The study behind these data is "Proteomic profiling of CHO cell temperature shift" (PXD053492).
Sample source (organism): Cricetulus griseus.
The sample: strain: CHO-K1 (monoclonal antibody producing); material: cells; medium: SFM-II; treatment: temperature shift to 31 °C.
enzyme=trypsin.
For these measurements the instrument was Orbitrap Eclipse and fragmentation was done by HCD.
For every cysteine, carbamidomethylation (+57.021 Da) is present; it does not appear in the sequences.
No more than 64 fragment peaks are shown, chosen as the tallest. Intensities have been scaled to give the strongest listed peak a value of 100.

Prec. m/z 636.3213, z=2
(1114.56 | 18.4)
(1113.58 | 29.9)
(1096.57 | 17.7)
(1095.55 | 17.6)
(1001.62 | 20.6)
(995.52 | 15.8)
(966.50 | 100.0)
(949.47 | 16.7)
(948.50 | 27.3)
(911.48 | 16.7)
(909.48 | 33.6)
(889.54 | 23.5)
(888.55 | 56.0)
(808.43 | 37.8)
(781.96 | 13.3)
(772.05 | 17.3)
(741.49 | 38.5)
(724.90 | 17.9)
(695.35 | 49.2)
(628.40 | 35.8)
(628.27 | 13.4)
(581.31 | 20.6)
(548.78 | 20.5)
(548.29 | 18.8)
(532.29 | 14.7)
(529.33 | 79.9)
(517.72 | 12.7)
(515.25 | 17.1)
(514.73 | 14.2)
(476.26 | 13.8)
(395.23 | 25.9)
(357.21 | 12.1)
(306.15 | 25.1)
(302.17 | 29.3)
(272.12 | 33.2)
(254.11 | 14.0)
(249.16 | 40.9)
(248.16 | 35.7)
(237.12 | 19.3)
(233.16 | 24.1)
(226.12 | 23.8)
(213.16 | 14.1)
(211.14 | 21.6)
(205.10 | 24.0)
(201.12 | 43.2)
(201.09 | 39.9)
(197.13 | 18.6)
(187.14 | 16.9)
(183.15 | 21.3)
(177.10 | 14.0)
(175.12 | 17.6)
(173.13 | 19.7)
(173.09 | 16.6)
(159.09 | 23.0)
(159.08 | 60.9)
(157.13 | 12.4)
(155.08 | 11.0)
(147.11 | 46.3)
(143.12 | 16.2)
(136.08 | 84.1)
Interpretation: SAFGTLNWFTK
Confidence: 99%
Molecular formula: C61H86N14O16 | Monoisotopic mass: 1270.6346 Da | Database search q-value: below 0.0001 | Measured neutral mass: 1270.628 Da
Peak labels: [(966.50, "y8"), (159.08, "b2"), (695.35, "y5"), (147.11, "y1"), (808.43, "y6"), (248.16, "y2"), (909.48, "y7"), (1113.58, "y9"), (948.50, "y8-H2O"), (395.23, "y3"), (306.15, "b3"), (159.09, "W immonium"), (581.31, "y4"), (548.78, "y9-NH3++"), (548.29, "y9-H2O++"), (1095.55, "y9-H2O"), (949.47, "y8-NH3")]